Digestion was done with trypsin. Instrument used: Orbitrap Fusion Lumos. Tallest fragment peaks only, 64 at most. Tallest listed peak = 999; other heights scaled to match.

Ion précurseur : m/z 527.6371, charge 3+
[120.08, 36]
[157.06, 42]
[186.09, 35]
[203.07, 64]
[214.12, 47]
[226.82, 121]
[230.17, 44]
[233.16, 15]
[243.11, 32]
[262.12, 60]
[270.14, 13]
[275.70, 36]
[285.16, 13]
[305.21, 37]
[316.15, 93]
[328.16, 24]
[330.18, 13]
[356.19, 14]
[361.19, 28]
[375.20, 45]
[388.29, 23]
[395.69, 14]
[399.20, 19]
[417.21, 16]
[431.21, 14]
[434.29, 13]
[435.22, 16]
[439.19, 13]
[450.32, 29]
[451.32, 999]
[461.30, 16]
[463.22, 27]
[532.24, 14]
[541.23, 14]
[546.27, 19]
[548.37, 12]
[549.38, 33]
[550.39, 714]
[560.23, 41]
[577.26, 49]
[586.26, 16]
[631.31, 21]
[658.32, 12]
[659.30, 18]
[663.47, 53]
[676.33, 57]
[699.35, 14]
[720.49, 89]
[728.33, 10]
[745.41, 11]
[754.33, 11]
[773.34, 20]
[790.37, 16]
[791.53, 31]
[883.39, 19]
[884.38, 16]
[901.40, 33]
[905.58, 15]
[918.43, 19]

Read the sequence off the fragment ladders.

Neutral precursor mass: 1579.889 Da, from m/z 527.6371 at charge 3+.

The y-ion series, read from the C-terminus, with a start of 19.018 (water plus a proton):
y1 451.32: +432.30 = K(+304.21)
y2 550.39: +99.07 = V
y3 663.47: +113.08 = L/I
y4 720.49: +57.02 = G
y5 791.53: +71.04 = A
y6 905.58: +114.05 = N
From the last y ion up to MH+: 675.32 = a stretch that the mass alone does not identify

b fragments, read from the N-terminus, starting with one proton (1.007):
b2 203.07: +202.06 = a gap that may be A + M, or C + V, or D + S (this step gives no order)
b3 316.15: +113.08 = L/I
b4 463.22: +147.07 = F
b5 577.26: +114.04 = N
b6 676.33: +99.07 = V
b7 790.37: +114.04 = N
b(n) 918.43: +128.06 = a gap that may be Q, or A + G (this step gives no order)
Step from the last b ion to MH+ less water: 644.46 = a stretch that the mass alone does not identify

So far the sequence reads {202.06}LFNVNAGLVK[+304.2071], with masses in place of the unread parts. L is written for L/I.

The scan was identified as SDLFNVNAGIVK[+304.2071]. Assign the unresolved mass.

Gap 202.06 -> SD (202.059)
Peptide mass: 1579.889 Da (calculated).

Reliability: very high
Identified fragments: 451.32 (y1+); 550.39 (y2+); 316.15 (b3+); 720.49 (y4+); 203.07 (b2+); 262.12 (internal-FN); 676.33 (b6+); 663.47 (y3+); 577.26 (b5+); 214.12 (internal-NV); 375.20 (internal-LFN); 560.23 (b5-NH3+); 305.21 (cleaved tag); 275.70 (y2++); 120.08 (immonium F); 186.09 (internal-NA); 901.40 (b9-NH3+); 243.11 (internal-NAG); 791.53 (y5+); 361.19 (internal-FNV); 463.22 (b4+); 328.16 (internal-NVN); 773.34 (b7-NH3+); 399.20 (internal-NVNA); 918.43 (b9+); 659.30 (b6-NH3+); 435.22 (a4+); 790.37 (b7+); 905.58 (y6+); 356.19 (internal-NAGI); 434.29 (y1-NH3+); 285.16 (internal-VNA); 658.32 (b6-H2O+)